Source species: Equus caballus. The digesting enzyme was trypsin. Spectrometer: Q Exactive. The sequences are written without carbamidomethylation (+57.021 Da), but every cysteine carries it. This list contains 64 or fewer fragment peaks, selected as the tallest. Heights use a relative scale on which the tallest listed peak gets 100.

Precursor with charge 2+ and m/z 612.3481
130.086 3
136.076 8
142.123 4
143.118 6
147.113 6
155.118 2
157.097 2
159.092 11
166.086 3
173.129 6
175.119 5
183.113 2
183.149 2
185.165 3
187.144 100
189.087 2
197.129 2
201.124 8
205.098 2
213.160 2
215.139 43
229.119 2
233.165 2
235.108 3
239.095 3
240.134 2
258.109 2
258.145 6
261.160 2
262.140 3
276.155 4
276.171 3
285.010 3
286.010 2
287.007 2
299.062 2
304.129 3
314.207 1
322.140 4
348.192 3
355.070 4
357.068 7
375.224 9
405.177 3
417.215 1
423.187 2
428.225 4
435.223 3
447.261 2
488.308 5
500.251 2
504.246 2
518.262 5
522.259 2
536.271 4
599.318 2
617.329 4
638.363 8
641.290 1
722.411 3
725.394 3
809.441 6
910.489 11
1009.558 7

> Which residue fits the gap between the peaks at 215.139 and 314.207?
The gap equals 99.068 and corresponds to valine (V), which has a residue mass of 99.068.

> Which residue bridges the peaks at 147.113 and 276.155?
Subtraction gives 129.042, which matches the residue mass of glutamate (E) (129.043).

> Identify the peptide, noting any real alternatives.
#1 TLVTSSFLVEK	0.99

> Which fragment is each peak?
{"147.113": "y1", "276.155": "y2", "375.224": "y3", "488.308": "y4", "722.411": "y6", "809.441": "y7", "910.489": "y8", "1009.558": "y9", "215.139": "b2", "314.207": "b3", "130.086": "y1-NH3", "258.145": "y2-H2O", "197.129": "b2-H2O", "187.144": "a2", "173.129": "VT-CO internal", "183.113": "VT-H2O internal", "185.165": "LV-CO internal", "189.087": "TS internal", "201.124": "VT internal", "213.160": "LV internal", "229.119": "VE internal", "233.165": "FL-CO internal", "235.108": "SF internal", "261.160": "FL internal", "304.129": "SSF-H2O internal", "322.140": "SSF internal", "348.192": "SFL internal", "423.187": "TSSF internal", "435.223": "SSFL internal", "447.261": "SFLV internal"}

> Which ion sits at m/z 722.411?
m/z: 722.411 | Ion: y6 | Description: the last 6 residues (SFLVEK), charge 1+

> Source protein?
Signal transducer and activator of transcription (STAT6, F6WTW0), residues 267 to 277.

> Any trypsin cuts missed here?
No site was missed.